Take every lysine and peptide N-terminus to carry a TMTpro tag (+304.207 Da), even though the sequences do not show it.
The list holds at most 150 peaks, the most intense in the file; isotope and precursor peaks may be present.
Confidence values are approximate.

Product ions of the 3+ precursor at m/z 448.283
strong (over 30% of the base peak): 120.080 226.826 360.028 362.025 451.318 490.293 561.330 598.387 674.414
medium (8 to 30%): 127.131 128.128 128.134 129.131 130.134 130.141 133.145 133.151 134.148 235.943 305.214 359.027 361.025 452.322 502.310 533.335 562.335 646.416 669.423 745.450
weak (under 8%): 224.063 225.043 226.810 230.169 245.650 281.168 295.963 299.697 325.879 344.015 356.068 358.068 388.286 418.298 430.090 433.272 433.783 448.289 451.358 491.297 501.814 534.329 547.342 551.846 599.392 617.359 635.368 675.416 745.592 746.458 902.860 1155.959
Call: QGALAFK - 99%
Chemical formula: C50[13C]14H105N11[15N]4O15
Matched intensity: 67%
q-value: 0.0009
Protein: Branched-chain amino acid aminotransferase (ilvE, Q6MMA2)
Species: Bdellovibrio bacteriovorus
Order not shown by the fragments: none
Peak identities: F immonium (120.080), tag reporter (127.131), tag reporter (128.128), tag reporter (128.134), tag reporter (129.131), tag reporter (130.134), tag reporter (130.141), tag reporter (133.145), tag reporter (133.151), tag reporter (134.148), y2++ (299.697), tag ion (305.214), b1+ (433.272), y1+ (451.318), y1+ 13C (452.322), b2+ (490.293), b2+ 13C (491.297), a3+ (533.335), b3+ (561.330), b3+ 13C (562.335), y2+ (598.387), y2+ 13C (599.392), a4+ (646.416), y3+ (669.423), b4+ (674.414), b4+ 13C (675.416), b5+ (745.450), b5+ 13C (746.458)

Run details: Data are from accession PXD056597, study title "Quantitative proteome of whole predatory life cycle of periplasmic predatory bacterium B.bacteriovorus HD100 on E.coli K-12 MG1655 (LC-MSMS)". Sample origin: Bdellovibrio bacteriovorus HD100. Protein cleavage by trypsin. Data were collected on Orbitrap Fusion Lumos.